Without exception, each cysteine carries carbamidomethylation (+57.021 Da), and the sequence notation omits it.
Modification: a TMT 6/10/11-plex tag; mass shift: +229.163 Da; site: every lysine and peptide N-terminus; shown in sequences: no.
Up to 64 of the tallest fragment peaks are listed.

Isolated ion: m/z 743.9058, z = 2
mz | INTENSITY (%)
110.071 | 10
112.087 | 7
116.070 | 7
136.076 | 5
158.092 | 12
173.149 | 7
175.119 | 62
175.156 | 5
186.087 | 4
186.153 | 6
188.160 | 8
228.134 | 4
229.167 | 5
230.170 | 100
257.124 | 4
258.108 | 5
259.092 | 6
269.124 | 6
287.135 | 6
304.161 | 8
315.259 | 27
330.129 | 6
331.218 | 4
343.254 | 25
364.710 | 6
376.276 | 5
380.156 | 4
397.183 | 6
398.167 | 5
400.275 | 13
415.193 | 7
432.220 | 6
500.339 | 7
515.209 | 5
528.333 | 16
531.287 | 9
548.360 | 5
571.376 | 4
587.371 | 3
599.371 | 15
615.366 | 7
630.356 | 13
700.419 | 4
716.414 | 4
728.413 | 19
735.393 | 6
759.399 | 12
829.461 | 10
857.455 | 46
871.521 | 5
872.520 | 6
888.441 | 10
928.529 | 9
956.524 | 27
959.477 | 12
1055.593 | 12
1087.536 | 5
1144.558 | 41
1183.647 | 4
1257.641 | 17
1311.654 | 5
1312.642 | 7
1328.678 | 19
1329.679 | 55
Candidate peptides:
#1 LGQAEEVVQER - near certain, 99%
Formula: C60[13C]4H108N17[15N]O22
Calculated mass: 1485.7990 Da
Mass error: -1.3 ppm
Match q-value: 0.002
Protein match: T-complex protein 1 subunit alpha (TCP1, P17987)
Residues: 345-355
Species: Homo sapiens
Cleavage: one end was not made by the enzyme
Ions assigned: {"230.170": "tag ion", "175.119": "y1", "857.455": "b6", "1144.558": "y10", "315.259": "a1", "956.524": "b7", "343.254": "b1", "728.413": "b5", "528.333": "b3", "599.371": "b4", "400.275": "b2", "630.356": "y5", "1055.593": "b8", "759.399": "y6", "158.092": "y1-NH3", "959.477": "y8", "888.441": "y7", "829.461": "a6", "531.287": "y4", "928.529": "a7", "304.161": "y2", "415.193": "y3-NH3", "500.339": "a3", "112.087": "Imm-R-NH3", "330.129": "int AEE", "432.220": "y3", "259.092": "int EE", "735.393": "parent-NH3^2+", "287.135": "y2-NH3", "1087.536": "y9", "258.108": "int QE", "1183.647": "b9", "571.376": "a4", "700.419": "a5", "257.124": "int GQA", "228.134": "int VQ", "186.087": "int GQ"}

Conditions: The sample derives from Homo sapiens. Sample conditions: strain: SK-N-SH; material: cells; extract: streptavidin enrichment of probe-labelled proteins, tryptic peptides; fraction: fraction 2. enzyme=trypsin. The measurements used Orbitrap Fusion as the mass spectrometer and HCD for fragmentation.